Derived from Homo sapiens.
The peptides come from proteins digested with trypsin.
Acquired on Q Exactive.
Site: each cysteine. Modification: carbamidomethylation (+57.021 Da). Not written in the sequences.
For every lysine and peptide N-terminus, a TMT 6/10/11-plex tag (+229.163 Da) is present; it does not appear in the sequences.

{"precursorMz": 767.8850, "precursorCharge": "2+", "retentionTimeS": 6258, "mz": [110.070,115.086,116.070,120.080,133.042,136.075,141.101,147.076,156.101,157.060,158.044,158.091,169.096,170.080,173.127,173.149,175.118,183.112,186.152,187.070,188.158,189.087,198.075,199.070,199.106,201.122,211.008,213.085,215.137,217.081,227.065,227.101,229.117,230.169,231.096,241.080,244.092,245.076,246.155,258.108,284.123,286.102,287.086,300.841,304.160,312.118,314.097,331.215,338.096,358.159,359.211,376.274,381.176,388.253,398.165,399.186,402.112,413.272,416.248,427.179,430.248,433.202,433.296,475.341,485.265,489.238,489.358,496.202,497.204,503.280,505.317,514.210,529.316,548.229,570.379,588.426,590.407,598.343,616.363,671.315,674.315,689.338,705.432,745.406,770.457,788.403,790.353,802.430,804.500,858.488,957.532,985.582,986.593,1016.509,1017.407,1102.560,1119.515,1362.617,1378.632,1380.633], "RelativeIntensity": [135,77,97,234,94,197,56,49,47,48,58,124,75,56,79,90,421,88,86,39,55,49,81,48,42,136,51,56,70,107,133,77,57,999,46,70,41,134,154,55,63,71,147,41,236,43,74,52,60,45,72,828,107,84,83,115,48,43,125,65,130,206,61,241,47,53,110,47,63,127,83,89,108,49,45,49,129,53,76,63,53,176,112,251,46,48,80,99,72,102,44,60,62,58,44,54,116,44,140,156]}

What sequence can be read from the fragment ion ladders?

The precursor ion at m/z 767.8850 carries charge 2+, so its neutral mass is 1533.755 Da.

With water plus a proton (19.018) as the starting point, the y ladder from the C-terminus reads:
y1 175.118: +156.100 = R
y2 304.160: +129.042 = E
y3 433.202: +129.042 = tentatively E
y4 548.229: +115.027 = D
y6 790.353: +242.124 = a gap (could be E + L/I, in either order)
y(n) 1119.515: +329.162 = a stretch that the mass alone does not identify
From: last y ion; to: whole peptide (MH+); difference: 415.25 = W with the terminal +229.16

Here is the b series, read from the N-terminus and starting from a proton (1.007):
b1 416.248: +415.241 = W with the terminal +229.16
b2 503.280: +87.032 = S
b3 616.363: +113.083 = L/I
b4 745.406: +129.043 = E
b5 858.488: +113.082 = L/I
b7 1102.560: +244.072 = a gap (could be D + E, or M(+15.99) + P, in either order)
Gap from the last b ion to MH+ - H2O: 414.19 = a stretch that the mass alone does not identify

Across the two ladders, b 858.488 to the complement of y 548.229: 129.05 = E

These singly charged ions give only part of the sequence: WSLELED[129.042 Da]ER. Read L as L or I.

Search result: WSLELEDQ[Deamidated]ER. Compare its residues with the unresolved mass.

129.042 Da is Q[Deamidated], whose residues add up to 129.043.
Its calculated mass is 1533.751 Da, and the precursor gives 1533.755.

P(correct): 99%
Interpreted peaks: y(1) 175.118 | y(2) 304.160 | y(3) 433.202 | y(4) 548.229 | y(6) 790.353 | y(9) 1119.515 | b(1) 416.248 | b(2) 503.280 | b(3) 616.363 | b(4) 745.406 | b(5) 858.488 | b(7) 1102.560 | y(1)-NH3 158.091 | b(2)-H2O 485.265 | a(1) 388.253 | intact tag 230.169